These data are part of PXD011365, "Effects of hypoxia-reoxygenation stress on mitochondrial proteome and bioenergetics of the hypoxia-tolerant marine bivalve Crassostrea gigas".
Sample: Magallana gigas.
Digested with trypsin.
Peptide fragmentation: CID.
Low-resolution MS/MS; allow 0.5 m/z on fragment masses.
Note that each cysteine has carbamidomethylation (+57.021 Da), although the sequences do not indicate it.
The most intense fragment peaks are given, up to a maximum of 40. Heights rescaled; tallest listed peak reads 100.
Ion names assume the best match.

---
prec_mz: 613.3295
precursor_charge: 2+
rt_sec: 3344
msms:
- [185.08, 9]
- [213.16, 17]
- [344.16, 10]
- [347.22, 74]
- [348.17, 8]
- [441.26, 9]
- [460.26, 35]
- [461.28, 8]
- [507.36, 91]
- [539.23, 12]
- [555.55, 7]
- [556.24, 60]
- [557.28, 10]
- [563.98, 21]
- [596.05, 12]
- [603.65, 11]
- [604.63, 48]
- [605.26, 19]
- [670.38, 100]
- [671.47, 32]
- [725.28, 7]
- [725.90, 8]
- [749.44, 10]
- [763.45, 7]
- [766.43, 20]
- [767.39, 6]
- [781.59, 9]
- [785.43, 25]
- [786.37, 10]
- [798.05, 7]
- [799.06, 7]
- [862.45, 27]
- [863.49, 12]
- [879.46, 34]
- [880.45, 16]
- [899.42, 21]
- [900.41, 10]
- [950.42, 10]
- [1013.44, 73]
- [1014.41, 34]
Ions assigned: 185.08 (a2); 213.16 (b2); 347.22 (y3); 441.26 (b4); 460.26 (y4); 461.28 (y4 13C); 507.36 (y9++); 539.23 (b5-NH3); 556.24 (b5); 557.28 (b5 13C); 563.98 (y10++); 604.63 (precursor-H2O++); 605.26 (precursor-NH3++); 670.38 (y6); 671.47 (y6 13C); 749.44 (b7-NH3); 766.43 (b7); 785.43 (y7); 786.37 (y7 13C); 862.45 (b8-NH3); 863.49 (b8-NH3 13C); 879.46 (b8); 880.45 (b8 13C); 899.42 (y8); 900.41 (y8 13C); 1013.44 (y9); 1014.41 (y9 13C)
Likeliest peptide: VINNDPIIGDR, probability 99%
PTMs: none
Molecular formula: C52H88N16O18
Error: -1.5 ppm
Intensity explained: 89%
Backbone bonds with an ion: 7 of 10
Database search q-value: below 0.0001
Neutral mass: 1224.644 Da
Order not fixed by the main ion series: P6-I7, G9-R11